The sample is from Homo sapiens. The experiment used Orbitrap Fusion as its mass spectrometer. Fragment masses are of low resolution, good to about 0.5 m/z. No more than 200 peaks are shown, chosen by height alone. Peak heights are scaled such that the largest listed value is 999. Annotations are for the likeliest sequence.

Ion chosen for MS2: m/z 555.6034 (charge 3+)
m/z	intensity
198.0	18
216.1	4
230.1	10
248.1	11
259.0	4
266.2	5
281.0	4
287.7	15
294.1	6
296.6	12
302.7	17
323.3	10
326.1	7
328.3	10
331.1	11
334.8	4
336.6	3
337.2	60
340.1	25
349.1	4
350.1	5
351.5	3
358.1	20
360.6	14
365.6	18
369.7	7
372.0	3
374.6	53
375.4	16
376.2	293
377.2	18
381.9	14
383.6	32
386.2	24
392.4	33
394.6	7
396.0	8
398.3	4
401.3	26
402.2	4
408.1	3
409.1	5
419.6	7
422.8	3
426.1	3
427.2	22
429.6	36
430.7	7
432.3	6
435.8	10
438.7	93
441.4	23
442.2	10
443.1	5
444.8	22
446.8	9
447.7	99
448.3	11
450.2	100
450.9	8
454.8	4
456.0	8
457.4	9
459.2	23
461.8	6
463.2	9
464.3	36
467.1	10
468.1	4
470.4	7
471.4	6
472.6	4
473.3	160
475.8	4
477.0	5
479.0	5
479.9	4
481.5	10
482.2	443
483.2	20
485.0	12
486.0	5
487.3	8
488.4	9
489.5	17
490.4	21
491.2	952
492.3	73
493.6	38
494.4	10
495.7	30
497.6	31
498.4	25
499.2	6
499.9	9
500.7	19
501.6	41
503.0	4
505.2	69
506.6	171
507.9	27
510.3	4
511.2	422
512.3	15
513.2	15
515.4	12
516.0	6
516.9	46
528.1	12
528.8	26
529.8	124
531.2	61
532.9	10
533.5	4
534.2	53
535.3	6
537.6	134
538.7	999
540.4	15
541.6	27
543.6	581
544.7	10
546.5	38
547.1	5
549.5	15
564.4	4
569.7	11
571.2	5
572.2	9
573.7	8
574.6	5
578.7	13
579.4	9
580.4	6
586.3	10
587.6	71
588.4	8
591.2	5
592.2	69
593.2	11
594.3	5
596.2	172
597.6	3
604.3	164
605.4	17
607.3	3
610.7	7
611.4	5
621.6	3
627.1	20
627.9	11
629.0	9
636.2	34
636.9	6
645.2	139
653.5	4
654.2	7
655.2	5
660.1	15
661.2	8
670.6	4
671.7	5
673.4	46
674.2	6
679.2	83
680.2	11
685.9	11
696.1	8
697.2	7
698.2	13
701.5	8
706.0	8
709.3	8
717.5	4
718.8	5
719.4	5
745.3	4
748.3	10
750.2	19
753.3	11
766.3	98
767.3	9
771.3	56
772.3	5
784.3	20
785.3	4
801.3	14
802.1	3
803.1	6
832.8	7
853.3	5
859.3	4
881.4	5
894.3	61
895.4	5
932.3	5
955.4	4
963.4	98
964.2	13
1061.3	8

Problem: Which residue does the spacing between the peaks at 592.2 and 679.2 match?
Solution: Observed difference: 87.0. Matching residue: serine (S). Residue mass: 87.0.

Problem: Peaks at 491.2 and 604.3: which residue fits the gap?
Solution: The match is leucine or isoleucine (L/I): gap 113.1, residue mass 113.1.

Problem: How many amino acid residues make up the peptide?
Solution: Residues: 10.

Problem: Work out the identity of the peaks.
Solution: 538.7: b8-H3PO4++ | 491.2: y2 | 482.2: b7-H3PO4++ | 376.2: y1 | 596.2: b9-H3PO4++ | 604.3: y3 | 473.3: y2-H2O | 645.2: b9++ or y9-H2O++ | 537.6: y7++ | 450.2: y5++ | 447.7: b6++ | 766.3: b5 | 963.4: b7-H3PO4 | 438.7: b6-H2O++ | 679.2: b4 | 492.3: y2 isotope | 592.2: b3 | 894.3: b6 | 531.2: b7++ | 337.2: y4-H3PO4++ | 771.3: y4 | 374.6: b5-H2O++ | 673.4: y4-H3PO4 | 493.6: y6++ | 636.2: b9-H2O++ | 383.6: b5++ | 401.3: y5-H3PO4++ | 386.2: y4++ | 444.8: y6-H3PO4++ | 427.2: b2-H2O | 377.2: y1 isotope | 605.4: y3 isotope | 964.2: b7-H3PO4 isotope | 593.2: b3 isotope | 680.2: b4 isotope | 767.3: b5 isotope | 674.2: y4-H3PO4 isotope | 772.3: y4 isotope | 895.4: b6 isotope

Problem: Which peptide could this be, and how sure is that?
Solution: [TMT6plex]-QSM[Oxidation]SSQS[Phospho]LDK[TMT6plex] (very strong)

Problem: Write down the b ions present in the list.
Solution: b3, b4, b5, b6 and b7.

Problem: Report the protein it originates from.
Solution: Amyloid-beta A4 precursor protein-binding family A member 1 (APBA1, Q02410), residues 279 to 288.

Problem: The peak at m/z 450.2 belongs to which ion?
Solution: Ion: y5++. m/z: 450.2. Corresponds to the last 5 residues (QSLDK), charge 2+.